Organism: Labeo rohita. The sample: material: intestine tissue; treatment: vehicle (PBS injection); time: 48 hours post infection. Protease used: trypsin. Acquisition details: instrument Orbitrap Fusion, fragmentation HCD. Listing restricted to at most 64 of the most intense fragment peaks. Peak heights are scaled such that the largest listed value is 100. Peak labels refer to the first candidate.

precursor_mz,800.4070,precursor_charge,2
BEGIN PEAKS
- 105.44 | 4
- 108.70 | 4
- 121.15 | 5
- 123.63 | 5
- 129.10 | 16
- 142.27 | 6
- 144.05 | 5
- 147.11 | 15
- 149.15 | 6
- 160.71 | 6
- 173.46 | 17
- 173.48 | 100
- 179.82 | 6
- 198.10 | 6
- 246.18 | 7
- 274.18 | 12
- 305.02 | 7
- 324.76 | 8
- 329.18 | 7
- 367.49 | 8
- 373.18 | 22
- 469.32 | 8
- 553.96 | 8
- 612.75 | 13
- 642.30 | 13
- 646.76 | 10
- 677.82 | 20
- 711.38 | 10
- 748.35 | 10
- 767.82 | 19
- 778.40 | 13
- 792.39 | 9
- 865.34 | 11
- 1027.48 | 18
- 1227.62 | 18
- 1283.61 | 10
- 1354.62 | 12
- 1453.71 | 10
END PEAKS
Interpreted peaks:
147.11 y1
246.18 y2
1227.62 y11
373.18 b3
711.38 b6
1027.48 b9
1283.61 b11
642.30 b11++
1354.62 b12
677.82 b12++
1453.71 b13
129.10 y1-H2O
329.18 int. QLS
Shortlist:
1) TRDPQLSNDQQAVK (confidence 0.90)
Formula: C65H110N22O25
Calculated mass: 1598.8012 Da
Precursor mass error: -1.1 ppm
Bond coverage: 6 of 13
Neutral mass: 1598.799 Da
Order taken from the database: T1-D3, P4-L6, S7-D9